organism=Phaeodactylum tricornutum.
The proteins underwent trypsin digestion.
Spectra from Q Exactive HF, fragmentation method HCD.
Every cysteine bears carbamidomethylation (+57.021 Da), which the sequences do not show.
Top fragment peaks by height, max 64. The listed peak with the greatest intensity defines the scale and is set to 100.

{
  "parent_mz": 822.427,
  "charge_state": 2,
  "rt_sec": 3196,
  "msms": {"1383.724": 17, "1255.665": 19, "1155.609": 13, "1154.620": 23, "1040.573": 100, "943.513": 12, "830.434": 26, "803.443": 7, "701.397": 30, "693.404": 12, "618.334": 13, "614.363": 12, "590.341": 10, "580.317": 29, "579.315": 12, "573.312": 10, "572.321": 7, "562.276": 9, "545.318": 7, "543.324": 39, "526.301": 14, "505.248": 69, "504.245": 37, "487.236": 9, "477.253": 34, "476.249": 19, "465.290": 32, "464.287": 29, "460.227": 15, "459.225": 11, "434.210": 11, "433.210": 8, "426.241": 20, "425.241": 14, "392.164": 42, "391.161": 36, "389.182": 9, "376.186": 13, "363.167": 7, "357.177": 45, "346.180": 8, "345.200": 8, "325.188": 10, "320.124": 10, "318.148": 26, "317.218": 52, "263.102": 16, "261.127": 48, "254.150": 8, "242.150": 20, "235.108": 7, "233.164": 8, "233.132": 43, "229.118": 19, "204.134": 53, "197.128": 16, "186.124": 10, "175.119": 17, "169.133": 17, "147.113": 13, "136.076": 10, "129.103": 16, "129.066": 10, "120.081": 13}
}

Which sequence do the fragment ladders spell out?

The precursor at m/z 822.427 with charge 2+ has a neutral mass of 1642.839 Da.

In the y series, reading runs from the C-terminus and begins at water plus a proton (19.018):
y1 175.119: +156.101 = R
y 543.324: +368.205 = an open gap
y 614.363: +71.039 = A
y 701.397: +87.034 = S
y 830.434: +129.037 = E
y 943.513: +113.079 = L/I
y 1040.573: +97.060 = P
y 1154.620: +114.047 = N
y 1255.665: +101.045 = T
y 1383.724: +128.059 = a gap (could be Q, or A + G, in either order)
Interval from the last y ion to the full peptide (MH+): 260.12 = a gap (could be L/I + M(+15.99), or P + Y, in either order)

For the b series, read from the N-terminus and start from a proton (1.007):
b2 261.127: +260.120 = a gap (could be L/I + M(+15.99), or P + Y, in either order)
b3 318.148: +57.021 = G
b4 389.182: +71.034 = A

What the steps support is [gap 260.120]GATNPLESA[gap 368.205]R; they leave the rest open. I and L are not distinguished.

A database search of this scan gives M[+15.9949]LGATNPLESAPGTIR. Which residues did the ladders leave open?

M[+15.9949]L weighs 260.119, for the gap of 260.120.
PGTI weighs 368.206, for the gap of 368.205.
Calculated mass 1642.835 Da; observed 1642.839 Da.

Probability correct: 0.99
Annotation: y1 175.119, y5 543.324, y6 614.363, y7 701.397, y8 830.434, y9 943.513, y10 1040.573, y11 1154.620, y12 1255.665, y14 1383.724, b2 261.127, b3 318.148, b4 389.182, y5-NH3 526.301, b2-CH4SO 197.128, b3-CH4SO 254.150, b4-CH4SO 325.188, a2 233.132, int(LGA) 242.150